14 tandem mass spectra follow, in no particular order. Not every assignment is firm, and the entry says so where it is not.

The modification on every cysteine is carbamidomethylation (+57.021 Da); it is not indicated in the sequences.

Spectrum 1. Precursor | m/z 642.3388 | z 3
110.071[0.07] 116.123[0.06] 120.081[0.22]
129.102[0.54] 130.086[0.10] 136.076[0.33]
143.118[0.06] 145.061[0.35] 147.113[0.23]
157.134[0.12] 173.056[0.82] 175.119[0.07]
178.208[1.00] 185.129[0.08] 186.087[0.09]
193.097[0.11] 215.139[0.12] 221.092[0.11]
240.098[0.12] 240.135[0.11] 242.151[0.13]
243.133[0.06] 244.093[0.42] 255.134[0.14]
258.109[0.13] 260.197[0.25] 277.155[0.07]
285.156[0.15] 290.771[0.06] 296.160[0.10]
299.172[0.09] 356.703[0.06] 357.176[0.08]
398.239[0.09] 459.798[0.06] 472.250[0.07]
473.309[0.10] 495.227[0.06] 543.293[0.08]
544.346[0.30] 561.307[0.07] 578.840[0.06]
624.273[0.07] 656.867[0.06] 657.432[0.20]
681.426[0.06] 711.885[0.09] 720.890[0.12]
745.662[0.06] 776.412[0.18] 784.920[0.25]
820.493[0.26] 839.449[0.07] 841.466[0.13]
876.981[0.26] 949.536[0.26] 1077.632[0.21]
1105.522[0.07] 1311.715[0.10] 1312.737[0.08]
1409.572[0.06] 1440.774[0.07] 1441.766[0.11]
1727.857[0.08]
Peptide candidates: {"[+42.0106]-EALQESFKEYIANVIK selected as M+1": "99%"}
Elemental formula: C88H138N20O28 | Measured neutral mass: 1923.995 Da (M+1 peak)
Peaks accounted for: 120.081 F immonium, 129.102 y1-H2O, 130.086 y1-NH3, 136.076 Y immonium, 147.113 y1, 260.197 y2, 285.156 int. ANV, 299.172 int. IAN, 398.239 int. IANV, 473.309 y4, 544.346 y5, 561.307 y14^3, 657.432 y6, 711.885 y12-H2O^2, 720.890 y12^2, 776.412 y13-NH3^2, 784.920 y13^2, 820.493 y7, 841.466 y14^2, 876.981 y15^2, 949.536 y8, 1077.632 y9, 1440.774 y12, 1441.766 y12+i

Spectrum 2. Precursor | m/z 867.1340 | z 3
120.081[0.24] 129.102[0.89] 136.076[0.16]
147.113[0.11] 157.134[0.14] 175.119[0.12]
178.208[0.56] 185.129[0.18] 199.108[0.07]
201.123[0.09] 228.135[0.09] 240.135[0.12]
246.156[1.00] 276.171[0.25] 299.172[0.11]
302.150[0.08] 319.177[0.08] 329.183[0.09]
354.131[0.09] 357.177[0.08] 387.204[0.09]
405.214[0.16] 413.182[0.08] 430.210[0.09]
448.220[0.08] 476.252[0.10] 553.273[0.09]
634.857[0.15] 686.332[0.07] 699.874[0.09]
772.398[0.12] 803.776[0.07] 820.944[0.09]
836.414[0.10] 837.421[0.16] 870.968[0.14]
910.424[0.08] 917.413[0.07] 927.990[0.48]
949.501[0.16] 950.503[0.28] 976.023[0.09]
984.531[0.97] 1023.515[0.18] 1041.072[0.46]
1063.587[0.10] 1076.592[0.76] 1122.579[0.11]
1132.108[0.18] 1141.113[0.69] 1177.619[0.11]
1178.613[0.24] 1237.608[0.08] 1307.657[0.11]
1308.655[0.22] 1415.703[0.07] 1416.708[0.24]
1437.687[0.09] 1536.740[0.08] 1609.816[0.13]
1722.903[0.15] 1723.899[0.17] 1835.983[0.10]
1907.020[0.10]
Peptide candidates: unassigned
Measured neutral mass: 2598.380 Da

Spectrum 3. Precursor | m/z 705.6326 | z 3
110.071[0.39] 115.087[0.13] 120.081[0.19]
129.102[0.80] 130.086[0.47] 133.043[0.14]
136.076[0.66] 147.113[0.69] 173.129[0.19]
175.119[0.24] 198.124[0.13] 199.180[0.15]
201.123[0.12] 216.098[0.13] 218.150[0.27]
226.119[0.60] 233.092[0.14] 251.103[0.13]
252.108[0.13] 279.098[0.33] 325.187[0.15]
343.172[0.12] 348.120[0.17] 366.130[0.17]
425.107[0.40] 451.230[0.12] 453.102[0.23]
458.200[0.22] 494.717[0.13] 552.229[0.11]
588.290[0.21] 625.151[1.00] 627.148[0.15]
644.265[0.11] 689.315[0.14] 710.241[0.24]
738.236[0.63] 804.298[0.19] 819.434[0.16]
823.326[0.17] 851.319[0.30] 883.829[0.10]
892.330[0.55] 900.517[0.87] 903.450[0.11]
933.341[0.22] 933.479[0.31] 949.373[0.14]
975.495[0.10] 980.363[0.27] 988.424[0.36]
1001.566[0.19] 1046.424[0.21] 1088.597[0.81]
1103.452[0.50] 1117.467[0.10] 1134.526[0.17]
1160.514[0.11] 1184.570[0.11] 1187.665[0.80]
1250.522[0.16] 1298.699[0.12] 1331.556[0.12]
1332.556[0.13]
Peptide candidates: unidentified
Measured neutral mass: 2113.876 Da

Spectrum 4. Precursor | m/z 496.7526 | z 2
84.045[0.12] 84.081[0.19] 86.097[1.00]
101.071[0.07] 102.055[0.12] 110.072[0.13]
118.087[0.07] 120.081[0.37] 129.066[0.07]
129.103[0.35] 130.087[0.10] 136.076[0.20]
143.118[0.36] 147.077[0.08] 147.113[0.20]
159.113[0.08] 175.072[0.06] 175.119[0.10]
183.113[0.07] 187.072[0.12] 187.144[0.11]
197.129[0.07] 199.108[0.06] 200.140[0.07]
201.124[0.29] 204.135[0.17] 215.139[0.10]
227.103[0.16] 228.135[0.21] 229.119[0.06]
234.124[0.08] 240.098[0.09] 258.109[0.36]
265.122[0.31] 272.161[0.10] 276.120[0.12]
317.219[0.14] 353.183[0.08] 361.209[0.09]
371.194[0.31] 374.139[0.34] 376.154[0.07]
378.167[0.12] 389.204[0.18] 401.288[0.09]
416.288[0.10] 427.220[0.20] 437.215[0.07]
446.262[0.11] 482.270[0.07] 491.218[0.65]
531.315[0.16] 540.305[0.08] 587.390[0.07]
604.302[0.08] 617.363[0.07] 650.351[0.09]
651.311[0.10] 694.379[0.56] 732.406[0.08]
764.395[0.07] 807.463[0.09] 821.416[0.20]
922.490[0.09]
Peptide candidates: {"SSTIIPEM[+15.9949]V": "99%"}
Elemental formula: C42H73N9O16S | Mass error: +1.1 ppm | Measured neutral mass: 991.491 Da
Peaks accounted for: 84.045 E-H2O immonium, 86.097 L/I immonium, 102.055 E immonium, 118.087 y1, 147.077 a2, 175.072 b2, 201.124 y2-CH4SO, 258.109 b3-H2O, 265.122 y2, 276.120 b3, 361.209 a4, 371.194 b4-H2O, 374.139 int. PEM[+15.9949], 376.154 y3-H2O, 389.204 b4, 427.220 y4-CH4SO, 491.218 y4, 540.305 y5-CH4SO, 604.302 y5

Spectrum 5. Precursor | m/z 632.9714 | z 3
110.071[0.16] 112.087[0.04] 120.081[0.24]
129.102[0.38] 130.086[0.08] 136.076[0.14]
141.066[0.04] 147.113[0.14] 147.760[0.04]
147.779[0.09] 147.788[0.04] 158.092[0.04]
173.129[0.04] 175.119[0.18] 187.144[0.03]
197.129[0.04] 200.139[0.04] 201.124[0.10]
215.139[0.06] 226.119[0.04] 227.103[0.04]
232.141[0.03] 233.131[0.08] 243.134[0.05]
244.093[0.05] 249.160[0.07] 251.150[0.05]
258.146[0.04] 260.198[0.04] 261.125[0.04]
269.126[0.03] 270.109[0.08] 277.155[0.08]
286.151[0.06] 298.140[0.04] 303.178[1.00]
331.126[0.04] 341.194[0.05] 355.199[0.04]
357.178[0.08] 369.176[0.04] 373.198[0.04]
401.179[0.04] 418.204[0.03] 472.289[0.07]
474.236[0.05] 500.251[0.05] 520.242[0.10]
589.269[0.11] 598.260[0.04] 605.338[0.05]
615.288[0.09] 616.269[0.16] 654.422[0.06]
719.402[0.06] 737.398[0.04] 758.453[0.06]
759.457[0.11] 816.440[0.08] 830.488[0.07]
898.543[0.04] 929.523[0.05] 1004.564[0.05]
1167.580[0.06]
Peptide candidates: unknown
Measured neutral mass: 1895.892 Da

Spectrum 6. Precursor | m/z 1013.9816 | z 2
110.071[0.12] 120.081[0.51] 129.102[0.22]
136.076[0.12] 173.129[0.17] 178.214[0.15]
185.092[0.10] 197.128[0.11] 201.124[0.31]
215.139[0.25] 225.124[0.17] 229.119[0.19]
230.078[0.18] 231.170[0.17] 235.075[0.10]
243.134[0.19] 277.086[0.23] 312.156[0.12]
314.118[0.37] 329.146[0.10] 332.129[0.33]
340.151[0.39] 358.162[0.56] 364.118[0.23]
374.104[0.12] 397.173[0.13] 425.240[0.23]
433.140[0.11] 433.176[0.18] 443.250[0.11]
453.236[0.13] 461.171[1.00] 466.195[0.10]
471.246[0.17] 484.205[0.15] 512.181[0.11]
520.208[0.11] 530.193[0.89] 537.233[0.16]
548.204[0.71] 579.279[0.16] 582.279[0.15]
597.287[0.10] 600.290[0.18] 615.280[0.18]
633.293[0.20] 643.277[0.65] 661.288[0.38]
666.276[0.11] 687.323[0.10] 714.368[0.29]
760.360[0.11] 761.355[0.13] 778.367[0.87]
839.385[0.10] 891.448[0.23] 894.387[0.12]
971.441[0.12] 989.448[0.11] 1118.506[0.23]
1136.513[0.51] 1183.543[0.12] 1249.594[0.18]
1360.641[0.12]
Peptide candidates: {"ELDIESTSNFLPSM[+15.9949]ESIV": "99%"}
Elemental formula: C87H139N19O34S | Mass error: +1.7 ppm | Measured neutral mass: 2025.949 Da
Peaks accounted for: 120.081 F immonium, 215.139 a2, 225.124 b2-H2O, 231.170 y2, 243.134 b2, 314.118 int. PSM[+15.9949]-H2O, 332.129 int. PSM[+15.9949], 340.151 b3-H2O, 358.162 b3, 364.118 int. SM[+15.9949]E, 443.250 a4, 453.236 b4-H2O, 461.171 int. PSM[+15.9949]E, 471.246 b4, 548.204 int. PSM[+15.9949]ES, 582.279 b5-H2O, 600.290 b5, 661.288 int. PSM[+15.9949]ESI, 687.323 b6, 714.368 y7-CH4SO, 760.360 y7-H2O, 778.367 y7, 891.448 y8, 971.441 b9-H2O, 989.448 b9, 1118.506 b10-H2O, 1136.513 b10, 1249.594 b11

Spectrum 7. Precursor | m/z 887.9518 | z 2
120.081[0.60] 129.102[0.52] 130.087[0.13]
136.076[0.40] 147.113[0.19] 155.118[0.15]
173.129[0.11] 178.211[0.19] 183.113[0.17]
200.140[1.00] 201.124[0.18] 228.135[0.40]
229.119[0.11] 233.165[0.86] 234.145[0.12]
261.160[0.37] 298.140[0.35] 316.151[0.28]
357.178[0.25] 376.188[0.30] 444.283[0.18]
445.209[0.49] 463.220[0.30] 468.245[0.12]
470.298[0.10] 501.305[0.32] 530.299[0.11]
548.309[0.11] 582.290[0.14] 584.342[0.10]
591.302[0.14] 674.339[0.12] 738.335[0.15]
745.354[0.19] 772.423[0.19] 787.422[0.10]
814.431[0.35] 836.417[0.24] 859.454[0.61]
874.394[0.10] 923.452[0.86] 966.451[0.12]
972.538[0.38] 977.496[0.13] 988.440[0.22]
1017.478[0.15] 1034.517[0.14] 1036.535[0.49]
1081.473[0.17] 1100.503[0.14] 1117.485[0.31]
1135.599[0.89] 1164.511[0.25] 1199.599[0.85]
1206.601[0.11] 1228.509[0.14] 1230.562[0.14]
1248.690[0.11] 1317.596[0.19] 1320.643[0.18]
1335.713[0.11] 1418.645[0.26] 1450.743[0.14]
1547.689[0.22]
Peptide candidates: {"FIDSIYISSTM[+15.9949]GPSIK": "99%"}
Elemental formula: C80H127N17O26S | Mass error: +1.8 ppm | Measured neutral mass: 1773.889 Da
Peaks accounted for: 120.081 F immonium, 129.102 y1-H2O, 130.087 y1-NH3, 136.076 Y immonium, 147.113 y1, 173.129 int. SI-CO, 183.113 int. SI-H2O, 201.124 int. SI, 229.119 int. ID, 233.165 a2, 261.160 b2, 298.140 int. IDS-H2O, 316.151 int. IDS, 376.188 b3, 444.283 y4, 445.209 b4-H2O, 463.220 b4, 501.305 y5, 584.342 y6-CH4SO, 591.302 y11-H2O^2, 772.423 y8-CH4SO, 836.417 y8, 859.454 y9-CH4SO, 923.452 y9, 972.538 y10-CH4SO, 1036.535 y10, 1135.599 y11-CH4SO, 1199.599 y11, 1248.690 y12-CH4SO, 1335.713 y13-CH4SO, 1450.743 y14-CH4SO

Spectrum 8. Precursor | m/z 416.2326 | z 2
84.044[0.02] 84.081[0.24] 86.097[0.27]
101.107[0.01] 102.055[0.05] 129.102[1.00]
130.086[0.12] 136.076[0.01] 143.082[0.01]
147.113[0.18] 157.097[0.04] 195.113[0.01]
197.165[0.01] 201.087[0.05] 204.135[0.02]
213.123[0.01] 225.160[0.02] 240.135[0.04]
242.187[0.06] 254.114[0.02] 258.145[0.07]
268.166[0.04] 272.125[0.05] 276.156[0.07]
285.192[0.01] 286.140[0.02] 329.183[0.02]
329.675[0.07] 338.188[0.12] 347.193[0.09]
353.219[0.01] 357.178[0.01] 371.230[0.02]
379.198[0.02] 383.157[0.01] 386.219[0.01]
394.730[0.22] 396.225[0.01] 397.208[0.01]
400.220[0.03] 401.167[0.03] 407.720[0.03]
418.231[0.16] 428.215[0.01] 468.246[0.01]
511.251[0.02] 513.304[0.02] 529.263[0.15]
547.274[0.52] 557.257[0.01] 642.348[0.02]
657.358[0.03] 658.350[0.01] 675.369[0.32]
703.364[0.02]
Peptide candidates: {"KQIN[+0.9840]AEK": "65%", "KQ[+0.9840]INAEK": "30%"}
The peaks do not settle the modification site.
Measured neutral mass: 830.451 Da
Peaks accounted for under the best match: 84.044 E-H2O immonium, 84.081 K-NH3 immonium, 86.097 L/I immonium, 101.107 a1, 102.055 E immonium, 129.102 y1-H2O, 130.086 y1-NH3, 147.113 y1, 240.135 b2-NH3, 258.145 y2-H2O, 276.156 y2, 329.183 y3-H2O, 347.193 y3, 353.219 b3-NH3, 357.178 int. QIN[+0.9840], 407.720 p-NH3^2, 428.215 int. QIN[+0.9840]A, 468.246 b4-NH3, 703.364 y6

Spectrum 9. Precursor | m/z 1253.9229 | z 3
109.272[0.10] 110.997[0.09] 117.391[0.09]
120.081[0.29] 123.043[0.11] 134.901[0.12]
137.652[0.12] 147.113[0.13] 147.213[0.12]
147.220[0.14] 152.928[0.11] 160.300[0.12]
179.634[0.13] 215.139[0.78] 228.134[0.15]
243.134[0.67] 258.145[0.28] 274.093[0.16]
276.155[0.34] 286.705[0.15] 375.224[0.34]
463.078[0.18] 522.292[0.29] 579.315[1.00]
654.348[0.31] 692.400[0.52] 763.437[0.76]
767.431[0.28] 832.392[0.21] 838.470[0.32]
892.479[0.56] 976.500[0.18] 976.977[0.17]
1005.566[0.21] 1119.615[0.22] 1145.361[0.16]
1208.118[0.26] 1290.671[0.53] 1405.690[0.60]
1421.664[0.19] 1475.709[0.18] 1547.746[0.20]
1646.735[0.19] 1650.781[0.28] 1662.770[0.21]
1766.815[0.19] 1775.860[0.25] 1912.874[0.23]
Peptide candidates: {"EIINNDM[+15.9949]YPKDVVDIAFDNMDGNNLEALGFVEK selected as M+1": "90%"}
Elemental formula: C164H252N40O57S2 | Measured neutral mass: 3758.747 Da (M+1 peak)
Peaks accounted for: 120.081 F immonium, 147.113 y1, 215.139 a2, 228.134 int. IN, 243.134 b2, 258.145 y2-H2O, 276.155 y2, 375.224 y3, 522.292 y4, 579.315 y5, 654.348 int. PKDVVD, 692.400 y6, 763.437 y7, 892.479 y8, 1005.566 y9, 1119.615 y10, 1290.671 y12, 1405.690 y13, 1547.746 b13, 1650.781 y15, 1662.770 b14, 1775.860 b15, 1912.874 y17

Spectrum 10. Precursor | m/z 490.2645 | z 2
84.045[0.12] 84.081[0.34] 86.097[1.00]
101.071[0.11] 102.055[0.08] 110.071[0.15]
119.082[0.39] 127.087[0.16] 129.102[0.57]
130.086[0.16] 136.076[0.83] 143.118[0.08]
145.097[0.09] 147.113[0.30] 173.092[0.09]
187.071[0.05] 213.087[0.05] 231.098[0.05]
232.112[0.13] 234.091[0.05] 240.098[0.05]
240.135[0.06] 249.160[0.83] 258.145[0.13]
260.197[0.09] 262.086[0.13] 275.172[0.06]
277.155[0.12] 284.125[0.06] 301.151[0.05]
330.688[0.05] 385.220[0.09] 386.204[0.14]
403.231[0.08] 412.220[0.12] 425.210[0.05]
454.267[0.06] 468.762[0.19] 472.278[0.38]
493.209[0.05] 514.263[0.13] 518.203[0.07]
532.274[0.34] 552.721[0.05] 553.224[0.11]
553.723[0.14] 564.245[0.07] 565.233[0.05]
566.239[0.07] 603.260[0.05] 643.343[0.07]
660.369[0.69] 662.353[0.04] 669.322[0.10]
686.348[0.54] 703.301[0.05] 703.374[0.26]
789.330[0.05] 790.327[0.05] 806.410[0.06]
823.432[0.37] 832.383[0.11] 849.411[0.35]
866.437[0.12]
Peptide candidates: {"[+42.0106]-LYKEQQK selected as M+1": "90%"}
Elemental formula: C44H71N11O14 | Measured neutral mass: 978.514 Da (M+1 peak)
Peaks accounted for: 84.045 E-H2O immonium, 84.081 K-NH3 immonium, 86.097 L/I immonium, 101.071 Q immonium, 102.055 E immonium, 129.102 y1-H2O, 130.086 y1-NH3, 136.076 Y immonium, 147.113 y1, 258.145 y2-NH3, 275.172 y2, 330.688 y5^2, 385.220 y3-H2O, 386.204 y3-NH3, 403.231 y3, 412.220 y6^2, 514.263 y4-H2O, 532.274 y4, 643.343 y5-NH3, 660.369 y5, 686.348 b5-H2O, 806.410 y6-NH3, 823.432 y6

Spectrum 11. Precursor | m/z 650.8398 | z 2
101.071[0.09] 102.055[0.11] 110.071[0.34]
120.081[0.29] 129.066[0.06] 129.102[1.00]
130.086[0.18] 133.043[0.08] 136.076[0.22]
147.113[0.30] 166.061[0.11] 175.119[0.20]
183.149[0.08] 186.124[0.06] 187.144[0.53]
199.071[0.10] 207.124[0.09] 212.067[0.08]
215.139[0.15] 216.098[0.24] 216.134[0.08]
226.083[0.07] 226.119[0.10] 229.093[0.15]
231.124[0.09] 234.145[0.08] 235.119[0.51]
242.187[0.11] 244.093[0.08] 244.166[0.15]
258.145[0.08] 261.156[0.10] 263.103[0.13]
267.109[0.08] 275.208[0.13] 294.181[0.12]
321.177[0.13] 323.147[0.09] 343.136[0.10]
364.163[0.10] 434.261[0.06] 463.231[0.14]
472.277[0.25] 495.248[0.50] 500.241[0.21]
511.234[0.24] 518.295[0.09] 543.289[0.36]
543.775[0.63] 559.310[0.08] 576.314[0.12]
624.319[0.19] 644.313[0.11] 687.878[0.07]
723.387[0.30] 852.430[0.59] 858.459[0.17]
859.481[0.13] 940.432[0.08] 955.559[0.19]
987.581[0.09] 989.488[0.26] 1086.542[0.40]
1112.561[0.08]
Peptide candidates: {"TLPHEVIGCFK": "99%"}
Elemental formula: C59H93N15O16S | Mass error: +0.4 ppm | Measured neutral mass: 1299.665 Da
Peaks accounted for: 102.055 E immonium, 110.071 H immonium, 120.081 F immonium, 129.102 y1-H2O, 130.086 y1-NH3, 133.043 C(cam) immonium, 147.113 y1, 187.144 a2, 207.124 int. PH-CO, 215.139 b2, 235.119 int. PH, 267.109 int. HE, 294.181 y2, 364.163 int. PHE, 463.231 int. PHEV, 495.248 y8^2, 511.234 y4, 543.775 y9^2, 576.314 int. PHEVI, 624.319 y5, 723.387 y6, 852.430 y7, 989.488 y8, 1086.542 y9

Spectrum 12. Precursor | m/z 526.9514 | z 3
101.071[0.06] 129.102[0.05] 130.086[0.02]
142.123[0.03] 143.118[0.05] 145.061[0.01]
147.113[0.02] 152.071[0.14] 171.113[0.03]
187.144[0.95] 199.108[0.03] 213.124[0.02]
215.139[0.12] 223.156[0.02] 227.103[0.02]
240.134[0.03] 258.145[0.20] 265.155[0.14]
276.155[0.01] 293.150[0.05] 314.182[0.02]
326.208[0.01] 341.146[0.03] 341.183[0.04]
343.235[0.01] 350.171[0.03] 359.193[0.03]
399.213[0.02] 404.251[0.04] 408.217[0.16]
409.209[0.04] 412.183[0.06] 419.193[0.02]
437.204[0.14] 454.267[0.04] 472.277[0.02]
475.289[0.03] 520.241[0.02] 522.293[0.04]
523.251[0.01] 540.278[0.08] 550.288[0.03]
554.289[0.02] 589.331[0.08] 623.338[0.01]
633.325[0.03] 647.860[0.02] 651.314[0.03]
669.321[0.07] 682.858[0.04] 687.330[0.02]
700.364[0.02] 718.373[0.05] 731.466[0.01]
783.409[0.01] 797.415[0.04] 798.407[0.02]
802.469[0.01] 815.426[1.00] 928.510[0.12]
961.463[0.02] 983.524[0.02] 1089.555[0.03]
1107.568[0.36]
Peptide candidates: no confident match
Measured neutral mass: 1577.832 Da

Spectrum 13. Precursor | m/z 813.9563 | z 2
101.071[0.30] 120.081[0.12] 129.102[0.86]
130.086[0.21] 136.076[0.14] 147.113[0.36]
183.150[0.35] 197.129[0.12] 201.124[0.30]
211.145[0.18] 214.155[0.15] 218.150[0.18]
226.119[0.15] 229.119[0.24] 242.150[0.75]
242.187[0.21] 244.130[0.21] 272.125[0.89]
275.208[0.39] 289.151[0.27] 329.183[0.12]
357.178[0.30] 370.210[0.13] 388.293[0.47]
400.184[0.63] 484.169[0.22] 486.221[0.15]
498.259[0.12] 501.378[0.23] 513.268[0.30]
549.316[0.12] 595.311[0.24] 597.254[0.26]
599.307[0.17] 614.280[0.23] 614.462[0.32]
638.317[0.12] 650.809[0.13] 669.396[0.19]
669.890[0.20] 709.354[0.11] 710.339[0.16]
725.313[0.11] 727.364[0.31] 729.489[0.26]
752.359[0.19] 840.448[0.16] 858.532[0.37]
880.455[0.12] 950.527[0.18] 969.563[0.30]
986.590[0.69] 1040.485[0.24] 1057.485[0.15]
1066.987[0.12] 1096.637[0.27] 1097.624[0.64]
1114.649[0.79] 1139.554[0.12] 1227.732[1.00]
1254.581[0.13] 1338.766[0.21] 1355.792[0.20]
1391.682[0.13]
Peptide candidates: {"[+42.0106]-DIQ[+0.9840]LQQEDLILKK": "80%", "[+42.0106]-DIQLQQEDLILKK selected as M+1": "5%"}
Deamidation and a 13C precursor both add about 1 Da.
Measured neutral mass: 1625.898 Da
Peaks accounted for under the best match: 101.071 Q immonium, 129.102 y1-H2O, 130.086 y1-NH3, 147.113 y1, 201.124 int. DL-CO, 214.155 int. LQ-CO, 229.119 int. DL, 242.150 int. LQ, 242.187 int. LK, 275.208 y2, 370.210 int. LQQ, 388.293 y3, 486.221 int. QEDL, 501.378 y4, 549.316 y9-NH3^2, 614.462 y5, 669.890 y11-H2O^2, 729.489 y6, 858.532 y7, 969.563 y8-NH3, 986.590 y8, 1096.637 y9-H2O, 1097.624 y9-NH3, 1114.649 y9, 1227.732 y10, 1338.766 y11-H2O

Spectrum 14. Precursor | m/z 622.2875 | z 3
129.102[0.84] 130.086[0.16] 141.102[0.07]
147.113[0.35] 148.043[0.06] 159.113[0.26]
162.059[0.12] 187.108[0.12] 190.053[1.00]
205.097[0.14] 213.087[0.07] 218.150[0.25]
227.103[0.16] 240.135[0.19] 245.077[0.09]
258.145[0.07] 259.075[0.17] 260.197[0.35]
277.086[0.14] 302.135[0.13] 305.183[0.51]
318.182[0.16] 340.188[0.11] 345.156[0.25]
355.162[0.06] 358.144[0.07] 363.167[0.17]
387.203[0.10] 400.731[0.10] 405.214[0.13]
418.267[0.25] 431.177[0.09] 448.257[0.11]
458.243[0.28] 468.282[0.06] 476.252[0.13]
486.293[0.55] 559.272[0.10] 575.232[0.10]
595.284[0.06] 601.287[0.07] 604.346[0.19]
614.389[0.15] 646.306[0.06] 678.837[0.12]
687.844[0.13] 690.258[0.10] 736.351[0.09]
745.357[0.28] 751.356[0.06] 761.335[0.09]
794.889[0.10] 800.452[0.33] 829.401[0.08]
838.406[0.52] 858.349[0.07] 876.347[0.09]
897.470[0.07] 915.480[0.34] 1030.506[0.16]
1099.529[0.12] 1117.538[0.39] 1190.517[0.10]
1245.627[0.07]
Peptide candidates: {"[+42.0106]-M[+15.9949]SVDEKSDN[+0.9840]GEKPEIK": "99%"}
Elemental formula: C76H125N19O33S | Mass error: -0.1 ppm | Measured neutral mass: 1863.841 Da
Peaks accounted for: 129.102 y1-H2O, 130.086 y1-NH3, 147.113 y1, 159.113 int. SV-CO, 162.059 a1, 187.108 int. SV, 190.053 b1, 213.087 b2-CH4SO, 227.103 int. PE, 240.135 int. EK-H2O, 245.077 int. DE, 258.145 int. EK, 259.075 b2-H2O, 260.197 y2, 277.086 b2, 302.135 int. SVD, 340.188 int. PEI, 358.144 b3-H2O, 400.731 y7^2, 431.177 int. SVDE, 458.243 y8^2, 468.282 y4-H2O, 486.293 y4, 559.272 y10^2, 614.389 y5, 678.837 y12-H2O^2, 687.844 y12^2, 736.351 y13-H2O^2, 745.357 y13^2, 794.889 y14^2, 800.452 y7, 829.401 y15-H2O^2, 838.406 y15^2, 897.470 y8-H2O, 915.480 y8, 1030.506 y9, 1099.529 y10-H2O, 1117.538 y10, 1245.627 y11

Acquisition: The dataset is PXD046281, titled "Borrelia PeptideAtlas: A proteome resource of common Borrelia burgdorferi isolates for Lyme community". In terms of species, the sample is from Borreliella burgdorferi. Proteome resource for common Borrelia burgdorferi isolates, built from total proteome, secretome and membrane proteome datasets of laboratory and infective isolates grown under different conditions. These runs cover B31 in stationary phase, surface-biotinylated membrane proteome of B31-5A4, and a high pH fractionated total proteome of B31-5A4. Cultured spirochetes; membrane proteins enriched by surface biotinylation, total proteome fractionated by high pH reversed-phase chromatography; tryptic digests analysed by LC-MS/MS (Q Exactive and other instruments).